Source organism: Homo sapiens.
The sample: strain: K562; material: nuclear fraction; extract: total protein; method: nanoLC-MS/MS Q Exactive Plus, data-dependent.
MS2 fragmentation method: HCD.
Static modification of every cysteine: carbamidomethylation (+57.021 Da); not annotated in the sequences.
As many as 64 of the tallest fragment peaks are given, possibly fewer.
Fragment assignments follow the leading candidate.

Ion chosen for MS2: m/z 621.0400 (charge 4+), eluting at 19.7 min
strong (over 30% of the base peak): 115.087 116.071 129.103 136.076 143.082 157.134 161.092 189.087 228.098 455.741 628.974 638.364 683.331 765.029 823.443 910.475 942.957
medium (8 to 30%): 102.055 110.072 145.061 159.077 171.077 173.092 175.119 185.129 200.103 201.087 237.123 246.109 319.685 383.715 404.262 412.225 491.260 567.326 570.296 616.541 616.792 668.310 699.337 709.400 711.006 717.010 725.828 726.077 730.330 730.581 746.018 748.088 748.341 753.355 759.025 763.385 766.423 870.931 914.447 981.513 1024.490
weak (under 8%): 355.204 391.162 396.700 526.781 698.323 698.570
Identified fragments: [(102.055, "Imm-E"), (115.087, "AA-CO internal"), (136.076, "Imm-Y"), (143.082, "AA internal"), (145.061, "GS internal"), (159.077, "TG internal"), (161.092, "a(2)"), (171.077, "b(2)-H2O"), (175.119, "y(1)"), (189.087, "b(2)"), (200.103, "GAA internal"), (228.098, "b(3)-H2O"), (246.109, "b(3)"), (319.685, "y(5)++"), (355.204, "y(6)++"), (383.715, "y(7)++"), (404.262, "y(3)"), (412.225, "y(8)++"), (455.741, "y(9)++"), (491.260, "y(10)++"), (526.781, "y(11)++"), (567.326, "y(4)"), (570.296, "y(12)++"), (616.541, "parent-H2O++++"), (616.792, "parent-NH3++++"), (628.974, "y(19)+++"), (638.364, "y(5)"), (683.331, "y(20)+++"), (699.337, "y(14)++"), (709.400, "y(6)"), (717.010, "y(21)+++"), (746.018, "y(22)+++"), (763.385, "y(15)++"), (765.029, "y(23)+++"), (766.423, "y(7)"), (823.443, "y(8)"), (870.931, "y(17)++"), (910.475, "y(9)"), (914.447, "y(18)++"), (942.957, "y(19)++"), (981.513, "y(10)"), (1024.490, "y(20)++")]
Leading candidate: STGSTYGSSQKEESAASGGAAYTKR
Confidence: 90%
Lower-ranked matches: none in contention
Modified residues: none
Molecular formula: C101H161N31O42
Mass error: -4.3 ppm
Matched intensity: 74%
Bonds covered: 20 of 24
Protein match: Thyroid hormone receptor-associated protein 3 (THRAP3, Q9Y2W1)
Location: 323-347
Protein's organism: Homo sapiens
Order not shown by the fragments: S1-T2, S9-Q10, T23-K24